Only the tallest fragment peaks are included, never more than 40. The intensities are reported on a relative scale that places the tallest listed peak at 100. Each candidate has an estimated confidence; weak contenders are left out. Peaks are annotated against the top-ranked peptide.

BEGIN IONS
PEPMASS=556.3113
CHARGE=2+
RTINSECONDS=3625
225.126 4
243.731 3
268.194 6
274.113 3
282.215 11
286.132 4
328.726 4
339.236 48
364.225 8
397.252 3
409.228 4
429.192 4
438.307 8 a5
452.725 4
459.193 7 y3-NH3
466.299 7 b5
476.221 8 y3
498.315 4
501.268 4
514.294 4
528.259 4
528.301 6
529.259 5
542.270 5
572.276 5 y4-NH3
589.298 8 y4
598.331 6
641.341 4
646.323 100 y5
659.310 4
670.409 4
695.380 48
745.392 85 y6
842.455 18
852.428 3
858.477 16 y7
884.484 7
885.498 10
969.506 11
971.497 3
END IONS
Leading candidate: GLT(-18.01)LVGLWDR
Estimated confidence: 0.85
Runners-up: none found
PTMs: dehydration on T3
Molecular formula: C52H82N14O13
Precursor error: -9.5 ppm
Cleavages seen: 5 of 9
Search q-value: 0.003
Order not fixed by the main ion series: G1-T3, W8-R10

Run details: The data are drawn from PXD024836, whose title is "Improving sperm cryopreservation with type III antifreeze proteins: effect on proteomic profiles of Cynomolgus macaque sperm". Sample conditions: organism: Macaca fascicularis; material: sperm. The enzyme used for digestion was trypsin. Measured on timsTOF Pro.